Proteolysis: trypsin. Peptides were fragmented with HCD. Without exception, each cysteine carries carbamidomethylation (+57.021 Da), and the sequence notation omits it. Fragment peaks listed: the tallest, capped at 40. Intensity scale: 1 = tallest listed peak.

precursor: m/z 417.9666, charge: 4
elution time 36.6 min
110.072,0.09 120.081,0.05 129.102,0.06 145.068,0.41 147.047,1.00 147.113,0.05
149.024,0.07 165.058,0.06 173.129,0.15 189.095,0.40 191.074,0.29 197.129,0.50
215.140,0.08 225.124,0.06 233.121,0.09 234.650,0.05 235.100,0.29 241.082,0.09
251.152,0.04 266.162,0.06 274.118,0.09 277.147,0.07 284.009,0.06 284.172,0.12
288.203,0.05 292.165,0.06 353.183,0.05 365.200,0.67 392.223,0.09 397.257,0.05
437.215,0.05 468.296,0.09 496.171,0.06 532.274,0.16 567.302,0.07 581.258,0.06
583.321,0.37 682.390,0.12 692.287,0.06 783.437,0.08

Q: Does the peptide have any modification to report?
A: No, there is none to report.

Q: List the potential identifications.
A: ELQEESGLTVDALHK (99%)

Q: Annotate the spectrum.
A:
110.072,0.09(imm. H) 120.081,0.05(?) 129.102,0.06(y1-H2O) 145.068,0.41(?) 147.047,1.00(?) 147.113,0.05(y1)
149.024,0.07(?) 165.058,0.06(?) 173.129,0.15(?) 189.095,0.40(?) 191.074,0.29(?) 197.129,0.50(?)
215.140,0.08(a2) 225.124,0.06(b2-H2O) 233.121,0.09(?) 234.650,0.05(y4(2+)) 235.100,0.29(?) 241.082,0.09(?)
251.152,0.04(?) 266.162,0.06(y2-H2O) 274.118,0.09(?) 277.147,0.07(?) 284.009,0.06(?) 284.172,0.12(y2)
288.203,0.05(?) 292.165,0.06(y5(2+)) 353.183,0.05(b3-H2O) 365.200,0.67(?) 392.223,0.09(y7(2+)) 397.257,0.05(y3)
437.215,0.05(int. DALH) 468.296,0.09(y4) 496.171,0.06(?) 532.274,0.16(?) 567.302,0.07(?) 581.258,0.06(?)
583.321,0.37(y5) 682.390,0.12(y6) 692.287,0.06(?) 783.437,0.08(y7)